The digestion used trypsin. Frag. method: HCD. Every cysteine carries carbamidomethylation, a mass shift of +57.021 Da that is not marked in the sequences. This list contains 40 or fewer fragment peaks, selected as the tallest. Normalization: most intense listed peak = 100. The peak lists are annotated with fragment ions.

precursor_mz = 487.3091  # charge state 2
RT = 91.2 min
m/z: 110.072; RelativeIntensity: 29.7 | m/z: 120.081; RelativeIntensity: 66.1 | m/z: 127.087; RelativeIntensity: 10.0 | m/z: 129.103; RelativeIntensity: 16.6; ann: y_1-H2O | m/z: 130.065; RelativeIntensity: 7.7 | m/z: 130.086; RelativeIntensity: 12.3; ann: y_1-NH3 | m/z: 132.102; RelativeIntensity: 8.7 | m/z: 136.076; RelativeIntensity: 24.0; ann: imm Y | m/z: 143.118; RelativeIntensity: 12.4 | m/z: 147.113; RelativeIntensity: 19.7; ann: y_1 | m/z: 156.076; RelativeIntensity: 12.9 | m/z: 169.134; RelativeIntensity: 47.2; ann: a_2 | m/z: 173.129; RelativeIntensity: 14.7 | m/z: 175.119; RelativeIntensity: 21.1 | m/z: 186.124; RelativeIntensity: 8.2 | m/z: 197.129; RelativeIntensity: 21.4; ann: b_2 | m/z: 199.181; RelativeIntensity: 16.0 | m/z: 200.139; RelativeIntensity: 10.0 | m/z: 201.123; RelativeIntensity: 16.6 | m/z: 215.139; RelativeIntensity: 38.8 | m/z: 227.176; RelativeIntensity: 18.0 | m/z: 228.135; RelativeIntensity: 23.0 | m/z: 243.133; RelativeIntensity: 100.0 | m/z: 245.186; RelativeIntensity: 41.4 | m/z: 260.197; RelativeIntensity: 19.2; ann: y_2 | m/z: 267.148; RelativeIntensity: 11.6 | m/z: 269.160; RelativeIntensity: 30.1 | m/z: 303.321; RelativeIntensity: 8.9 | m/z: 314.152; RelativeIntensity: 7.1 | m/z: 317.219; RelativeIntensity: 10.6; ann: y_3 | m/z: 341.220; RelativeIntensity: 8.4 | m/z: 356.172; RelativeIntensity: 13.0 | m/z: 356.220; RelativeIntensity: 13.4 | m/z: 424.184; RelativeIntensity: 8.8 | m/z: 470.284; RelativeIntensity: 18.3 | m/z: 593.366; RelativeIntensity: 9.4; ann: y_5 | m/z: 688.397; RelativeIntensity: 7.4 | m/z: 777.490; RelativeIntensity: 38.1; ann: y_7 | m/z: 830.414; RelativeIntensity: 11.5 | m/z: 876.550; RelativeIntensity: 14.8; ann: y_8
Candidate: PVALYLGLK, very strong, 99%
PTMs: none; Calculated mass: 972.6008 Da; Mass error: +2.9 ppm; Backbone bonds with an ion: 6 of 8; Peptide ends: one end was not made by the enzyme